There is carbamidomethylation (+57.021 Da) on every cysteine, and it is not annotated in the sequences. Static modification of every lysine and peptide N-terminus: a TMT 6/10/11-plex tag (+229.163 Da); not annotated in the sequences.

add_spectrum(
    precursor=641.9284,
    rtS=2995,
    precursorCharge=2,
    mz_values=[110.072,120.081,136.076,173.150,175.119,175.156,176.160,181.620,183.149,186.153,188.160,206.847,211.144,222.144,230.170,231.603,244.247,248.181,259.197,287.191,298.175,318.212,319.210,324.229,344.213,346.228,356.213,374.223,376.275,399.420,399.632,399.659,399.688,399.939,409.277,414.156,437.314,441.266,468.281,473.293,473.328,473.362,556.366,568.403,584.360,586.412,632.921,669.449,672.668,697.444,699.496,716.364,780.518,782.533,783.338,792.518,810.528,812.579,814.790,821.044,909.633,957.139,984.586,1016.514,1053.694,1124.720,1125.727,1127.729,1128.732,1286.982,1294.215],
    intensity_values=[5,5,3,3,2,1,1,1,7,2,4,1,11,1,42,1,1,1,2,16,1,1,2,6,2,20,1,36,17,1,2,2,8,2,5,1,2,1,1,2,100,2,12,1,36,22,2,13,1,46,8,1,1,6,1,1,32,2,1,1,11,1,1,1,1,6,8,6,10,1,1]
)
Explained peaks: {"183.149": "internal-PI-28", "211.144": "internal-PI", "230.170": "intact tag", "259.197": "a1", "287.191": "b1", "298.175": "internal-SPI", "324.229": "internal-PII", "346.228": "a2", "356.213": "b2-18", "374.223": "b2", "376.275": "y1", "437.314": "internal-PIIL", "473.328": "y2", "556.366": "a4", "568.403": "y3-18", "584.360": "b4", "586.412": "y3", "632.921": "precursor-18^2+", "669.449": "a5", "697.444": "b5", "699.496": "y4", "782.533": "a6", "792.518": "b6-18", "810.528": "b6", "812.579": "y5", "909.633": "y6"}
Peptide: GSPIILPK
P(correct): 99%
Modifications: only the fixed ones | Theoretical neutral mass: 1281.8426 Da | Precursor mass error: -0.3 ppm | Explained intensity: 80% | Protein match: Cyclin-dependent kinase 12 (Cdk12, Q3MJK5) | Taxon: Rattus norvegicus

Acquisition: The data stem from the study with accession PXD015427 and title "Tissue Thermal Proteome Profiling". Sample species: Rattus norvegicus. The digestion used trypsin. Instrument used: Q Exactive. Fragmentation used: HCD.